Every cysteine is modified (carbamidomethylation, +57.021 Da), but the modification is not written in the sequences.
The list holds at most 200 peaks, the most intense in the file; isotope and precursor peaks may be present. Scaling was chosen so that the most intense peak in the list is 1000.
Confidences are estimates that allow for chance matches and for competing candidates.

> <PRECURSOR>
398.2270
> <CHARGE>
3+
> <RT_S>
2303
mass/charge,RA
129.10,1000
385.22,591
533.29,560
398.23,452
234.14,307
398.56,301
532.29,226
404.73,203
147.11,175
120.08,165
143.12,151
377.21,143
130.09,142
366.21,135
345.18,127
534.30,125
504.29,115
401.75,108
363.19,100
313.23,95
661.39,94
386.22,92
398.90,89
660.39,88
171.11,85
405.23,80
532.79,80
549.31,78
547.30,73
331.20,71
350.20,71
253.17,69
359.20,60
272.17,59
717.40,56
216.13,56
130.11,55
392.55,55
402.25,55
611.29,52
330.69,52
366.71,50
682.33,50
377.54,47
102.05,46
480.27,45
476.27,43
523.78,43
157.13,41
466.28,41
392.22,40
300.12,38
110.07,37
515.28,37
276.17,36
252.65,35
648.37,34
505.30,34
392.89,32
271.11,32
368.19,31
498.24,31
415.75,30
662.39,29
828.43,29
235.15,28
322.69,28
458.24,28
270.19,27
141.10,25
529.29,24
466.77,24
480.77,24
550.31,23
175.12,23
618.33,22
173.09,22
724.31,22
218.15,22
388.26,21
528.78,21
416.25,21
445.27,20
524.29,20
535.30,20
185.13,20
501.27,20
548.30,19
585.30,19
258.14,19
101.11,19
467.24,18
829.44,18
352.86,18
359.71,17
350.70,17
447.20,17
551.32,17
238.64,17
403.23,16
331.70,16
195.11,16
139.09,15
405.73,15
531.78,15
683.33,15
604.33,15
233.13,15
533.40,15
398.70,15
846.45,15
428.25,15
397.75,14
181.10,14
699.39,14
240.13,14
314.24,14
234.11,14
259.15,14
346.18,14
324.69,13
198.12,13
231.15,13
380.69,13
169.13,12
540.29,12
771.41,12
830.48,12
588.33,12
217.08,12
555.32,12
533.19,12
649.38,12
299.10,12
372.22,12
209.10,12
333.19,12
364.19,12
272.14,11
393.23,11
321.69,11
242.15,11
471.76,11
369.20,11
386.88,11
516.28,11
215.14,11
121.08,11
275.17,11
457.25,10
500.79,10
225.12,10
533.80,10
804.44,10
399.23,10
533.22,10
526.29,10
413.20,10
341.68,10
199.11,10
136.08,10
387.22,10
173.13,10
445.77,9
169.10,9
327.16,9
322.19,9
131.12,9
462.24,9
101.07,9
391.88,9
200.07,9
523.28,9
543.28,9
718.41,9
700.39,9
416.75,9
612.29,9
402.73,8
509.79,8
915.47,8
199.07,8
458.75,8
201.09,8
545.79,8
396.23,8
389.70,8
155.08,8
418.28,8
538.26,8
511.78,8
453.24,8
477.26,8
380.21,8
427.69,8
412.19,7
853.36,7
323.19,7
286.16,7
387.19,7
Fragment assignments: 101.11 immonium K, 102.05 immonium E, 120.08 immonium F, 121.08 immonium F isotope, 129.10 y1-H2O, 130.09 y1-NH3, 130.11 y1-H2O isotope, 143.12 int(GI-CO), 147.11 y1, 171.11 int(GI), 173.09 y3-H2O++, 199.07 int(ES-H2O), 216.13 y2-H2O, 217.08 int(ES), 234.14 y2, 235.15 y2 isotope, 238.64 y4++, 253.17 b2-NH3, 258.14 y5-H2O++, 270.19 b2, 272.14 int(RD), 276.17 int(FK), 321.69 b5-H2O++, 322.19 b5-H2O++ isotope, 322.69 y6-NH3++, 323.19 y6-NH3++ isotope, 330.69 b5++, 331.20 y6++, 331.70 y6++ isotope, 333.19 int(FKG), 345.18 y3-H2O, 346.18 y3-H2O isotope, 350.20 b6-H2O++, 350.70 b6-H2O++ isotope, 359.20 b6++, 359.71 b6++ isotope, 363.19 y3, 364.19 y3 isotope, 368.19 b3-NH3, 369.20 b3-NH3 isotope, 385.22 b3, 386.22 b3 isotope, 387.19 int(GIES), 387.22 b3 2nd isotope, 392.22 parent-H2O+++, 392.55 parent-NH3+++, 392.89 parent-NH3+++ isotope, 398.23 parent+++, 398.56 parent+++ isotope, 398.90 parent+++ 2nd isotope, 399.23 parent+++ 3rd isotope, 404.73 y7++, 405.23 y7++ isotope, 405.73 y7++ 2nd isotope, 415.75 b7++, 416.25 b7++ isotope, 416.75 b7++ 2nd isotope, 453.24 y8-H2O++, 462.24 y8++, 471.76 b8-NH3++, 476.27 y4, 480.27 b8++, 480.77 b8++ isotope, 504.29 a4, 505.30 a4 isotope, 515.28 y5-H2O, 516.28 y5-H2O isotope, 523.78 b9++, 524.29 b9++ isotope, 531.78 y9-NH3++, 532.29 b4, 533.29 y5, 534.30 y5 isotope, 535.30 y5 2nd isotope, 540.29 y9++, 547.30 int(RDFK), 548.30 int(RDFK) isotope, 660.39 b5, 661.39 y6, 662.39 y6 isotope, 699.39 b6-H2O, 700.39 b6-NH3, 717.40 b6, 718.41 b6 isotope, 830.48 b7
Interpretation: IRDFKGIESK, 99%
Formula: C53H89N15O16
Monoisotopic mass: 1191.6612 Da
Mass error: -1.7 ppm
Intensity explained: 74%
Residues whose order the peaks leave open: none

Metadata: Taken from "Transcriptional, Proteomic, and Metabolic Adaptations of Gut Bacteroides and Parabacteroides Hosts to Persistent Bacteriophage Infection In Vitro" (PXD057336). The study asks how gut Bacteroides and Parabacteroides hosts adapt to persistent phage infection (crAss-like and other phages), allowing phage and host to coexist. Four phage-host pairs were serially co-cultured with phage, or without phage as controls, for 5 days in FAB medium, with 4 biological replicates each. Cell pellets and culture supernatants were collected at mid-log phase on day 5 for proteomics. The enzyme used for digestion was trypsin. The instrument was Orbitrap Exploris 480, and the fragmentation method was HCD.